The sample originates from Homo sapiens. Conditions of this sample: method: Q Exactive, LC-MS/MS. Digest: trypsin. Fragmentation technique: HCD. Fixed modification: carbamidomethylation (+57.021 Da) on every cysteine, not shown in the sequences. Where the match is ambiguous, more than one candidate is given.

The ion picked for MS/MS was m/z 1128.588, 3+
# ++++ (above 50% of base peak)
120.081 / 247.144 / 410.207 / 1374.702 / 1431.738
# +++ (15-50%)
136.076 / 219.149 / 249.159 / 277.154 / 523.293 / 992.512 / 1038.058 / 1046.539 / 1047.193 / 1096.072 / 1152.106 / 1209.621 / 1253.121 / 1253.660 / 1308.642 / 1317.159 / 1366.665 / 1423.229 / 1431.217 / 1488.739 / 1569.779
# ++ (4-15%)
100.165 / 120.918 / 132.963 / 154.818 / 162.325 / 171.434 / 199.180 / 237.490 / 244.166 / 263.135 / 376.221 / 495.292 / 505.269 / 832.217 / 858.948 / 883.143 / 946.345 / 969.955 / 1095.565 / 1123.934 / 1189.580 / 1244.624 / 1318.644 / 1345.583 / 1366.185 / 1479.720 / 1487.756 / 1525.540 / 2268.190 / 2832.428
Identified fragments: 1038.058 [y17²⁺] | 1095.565 [y18²⁺ +D] | 1152.106 [y19²⁺ +L] | 1209.621 [y20²⁺ +D] | 1253.121 [y21²⁺ +S] | 1317.159 [y22²⁺ +Q] | 1374.702 [y23²⁺ +D] | 1431.217 [y24²⁺ +L] | 1487.756 [y25²⁺ +L] | 247.144 [b2 +FV] | 410.207 [b3 +Y] | 523.293 [b4 +L] | 1244.624 [y21-NH3²⁺] | 1308.642 [y22-NH3²⁺] | 1366.185 [y23-NH3²⁺] | 505.269 [b4-H2O] | 219.149 [a2] | 495.292 [a4] | 249.159 [int YL-CO] | 263.135 [int VY] | 277.154 [int YL] | 376.221 [int VYL] | 120.081 [immonium F] | 136.076 [immonium Y] | 1096.072 [y18²⁺+i]
Best hit: FVYLLDQSDLDFQEELEVARLREEVVTK
Estimated confidence: high, 90%
Mods: none
Formula: C152H239N37O50
Cleavages seen: 10 of 27
Observed mass: 3382.742 Da
Order not fixed by the main ion series: F1-V2, F12-K28